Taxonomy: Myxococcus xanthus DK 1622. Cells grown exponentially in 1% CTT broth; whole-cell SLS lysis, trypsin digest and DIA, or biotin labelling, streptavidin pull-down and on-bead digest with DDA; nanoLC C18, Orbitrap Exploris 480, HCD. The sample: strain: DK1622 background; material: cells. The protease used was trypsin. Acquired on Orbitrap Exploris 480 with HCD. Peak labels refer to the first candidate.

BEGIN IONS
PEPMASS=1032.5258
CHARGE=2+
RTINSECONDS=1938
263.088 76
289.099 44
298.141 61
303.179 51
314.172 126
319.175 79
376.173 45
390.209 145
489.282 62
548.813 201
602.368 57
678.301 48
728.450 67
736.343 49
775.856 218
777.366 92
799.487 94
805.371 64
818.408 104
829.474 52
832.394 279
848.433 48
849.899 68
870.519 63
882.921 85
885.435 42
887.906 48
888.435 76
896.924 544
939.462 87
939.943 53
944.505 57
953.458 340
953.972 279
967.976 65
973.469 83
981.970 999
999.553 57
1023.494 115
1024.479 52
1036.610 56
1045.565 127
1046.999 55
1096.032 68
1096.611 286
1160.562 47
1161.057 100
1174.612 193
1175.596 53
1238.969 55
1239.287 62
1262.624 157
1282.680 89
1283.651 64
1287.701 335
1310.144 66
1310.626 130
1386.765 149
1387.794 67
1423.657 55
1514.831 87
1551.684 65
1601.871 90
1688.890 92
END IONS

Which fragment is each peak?
319.175 y_3, 390.209 y_4, 489.282 y_5, 602.368 y_6, 829.474 y_8, 944.505 y_9, 1045.565 y_10, 1174.612 y_11, 1287.701 y_12, 1386.765 y_13, 1514.831 y_15, 1601.871 y_16, 1688.890 y_17, 263.088 b_2, 376.173 b_3, 678.301 b_7, 777.366 b_8

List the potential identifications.
MMLSSGAVLETDQVLVASGR
Probability correct: 99%

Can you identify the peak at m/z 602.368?
m/z 602.368 = y_6; the last 6 residues (LVASGR), charge 1+.

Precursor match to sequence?
The expected m/z is 1032.5268, making the error -1.0 ppm.

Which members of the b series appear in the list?
b2, b3, b7 and b8.